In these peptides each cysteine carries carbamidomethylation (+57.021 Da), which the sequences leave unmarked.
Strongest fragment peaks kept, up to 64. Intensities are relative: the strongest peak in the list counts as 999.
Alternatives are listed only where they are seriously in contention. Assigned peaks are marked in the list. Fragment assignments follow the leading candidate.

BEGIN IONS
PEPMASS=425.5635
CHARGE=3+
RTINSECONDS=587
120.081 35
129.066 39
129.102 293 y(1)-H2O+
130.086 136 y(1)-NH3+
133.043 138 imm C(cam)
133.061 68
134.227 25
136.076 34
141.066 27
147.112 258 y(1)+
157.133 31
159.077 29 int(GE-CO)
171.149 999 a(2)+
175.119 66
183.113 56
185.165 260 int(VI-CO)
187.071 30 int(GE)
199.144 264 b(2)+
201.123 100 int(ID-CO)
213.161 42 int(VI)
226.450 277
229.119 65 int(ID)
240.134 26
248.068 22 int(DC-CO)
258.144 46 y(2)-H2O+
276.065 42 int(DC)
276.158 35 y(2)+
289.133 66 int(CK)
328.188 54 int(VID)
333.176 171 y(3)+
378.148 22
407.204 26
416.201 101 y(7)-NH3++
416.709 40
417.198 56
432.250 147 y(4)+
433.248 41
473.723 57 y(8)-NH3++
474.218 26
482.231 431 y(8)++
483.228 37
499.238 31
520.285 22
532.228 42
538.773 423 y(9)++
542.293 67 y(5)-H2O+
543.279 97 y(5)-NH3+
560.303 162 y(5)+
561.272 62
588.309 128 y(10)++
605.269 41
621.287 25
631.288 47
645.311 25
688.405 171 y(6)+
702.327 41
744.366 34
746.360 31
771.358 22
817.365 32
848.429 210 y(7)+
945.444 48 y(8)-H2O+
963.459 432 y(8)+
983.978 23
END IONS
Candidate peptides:
1. VVIDCKQVGEK: high
Mods: only the fixed ones
Chemical formula: C54H95N15O18S
Monoisotopic mass: 1273.6700 Da
Matched intensity: 80%
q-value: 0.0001
From protein: Collagen alpha-1(XIV) chain (COL14A1, Q05707)
Observed mass: 1273.669 Da
Residues the ladder does not order: none

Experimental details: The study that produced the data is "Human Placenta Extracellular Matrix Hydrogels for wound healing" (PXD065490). Organism: Homo sapiens. Sample details: material: decellularized placental extracellular matrix. The proteins had been digested by trypsin. Source instrument: Orbitrap Exploris 480.